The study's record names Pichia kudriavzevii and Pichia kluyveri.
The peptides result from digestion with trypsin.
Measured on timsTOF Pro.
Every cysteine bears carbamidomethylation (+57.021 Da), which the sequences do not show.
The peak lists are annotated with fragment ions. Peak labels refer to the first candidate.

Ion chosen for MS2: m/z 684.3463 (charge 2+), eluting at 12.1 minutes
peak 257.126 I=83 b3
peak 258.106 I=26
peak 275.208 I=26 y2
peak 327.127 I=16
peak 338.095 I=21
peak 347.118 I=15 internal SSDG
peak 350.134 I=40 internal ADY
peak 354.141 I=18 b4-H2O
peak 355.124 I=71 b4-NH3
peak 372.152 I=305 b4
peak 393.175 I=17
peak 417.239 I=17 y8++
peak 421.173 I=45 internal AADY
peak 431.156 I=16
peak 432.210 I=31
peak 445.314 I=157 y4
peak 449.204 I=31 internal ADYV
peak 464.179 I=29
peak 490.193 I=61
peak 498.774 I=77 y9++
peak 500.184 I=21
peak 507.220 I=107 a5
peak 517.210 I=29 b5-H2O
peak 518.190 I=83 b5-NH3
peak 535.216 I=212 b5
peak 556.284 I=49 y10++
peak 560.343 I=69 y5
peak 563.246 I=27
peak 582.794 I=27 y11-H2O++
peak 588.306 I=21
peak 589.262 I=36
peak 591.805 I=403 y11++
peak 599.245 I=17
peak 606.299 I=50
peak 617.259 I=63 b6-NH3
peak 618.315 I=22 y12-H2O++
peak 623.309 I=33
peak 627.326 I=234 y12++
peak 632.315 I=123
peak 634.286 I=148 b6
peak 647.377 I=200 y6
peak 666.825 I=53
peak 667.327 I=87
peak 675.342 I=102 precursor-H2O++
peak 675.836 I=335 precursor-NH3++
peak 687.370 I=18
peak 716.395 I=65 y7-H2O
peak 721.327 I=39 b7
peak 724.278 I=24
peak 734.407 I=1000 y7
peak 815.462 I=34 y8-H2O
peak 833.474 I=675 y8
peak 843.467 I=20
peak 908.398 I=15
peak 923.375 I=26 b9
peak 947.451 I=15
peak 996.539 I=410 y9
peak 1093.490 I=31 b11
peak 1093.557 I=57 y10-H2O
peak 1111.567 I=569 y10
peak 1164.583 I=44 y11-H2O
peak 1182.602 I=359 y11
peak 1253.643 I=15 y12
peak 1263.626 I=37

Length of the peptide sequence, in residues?
The peptide has 13 residues.

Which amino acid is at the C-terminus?
K (lysine).

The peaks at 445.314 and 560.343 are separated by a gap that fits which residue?
The residue matching the gap of 115.029 is aspartate (D), residue mass 115.027.

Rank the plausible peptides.
NAADYVSSDGLKK
Probability: 0.99
Next best: none in contention

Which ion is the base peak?
m/z 734.407 corresponds to y7, i.e. the last 7 residues (SSDGLKK), charge 1+.

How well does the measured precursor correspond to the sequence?
Calculated m/z 684.3437 implies an error of +3.8 ppm.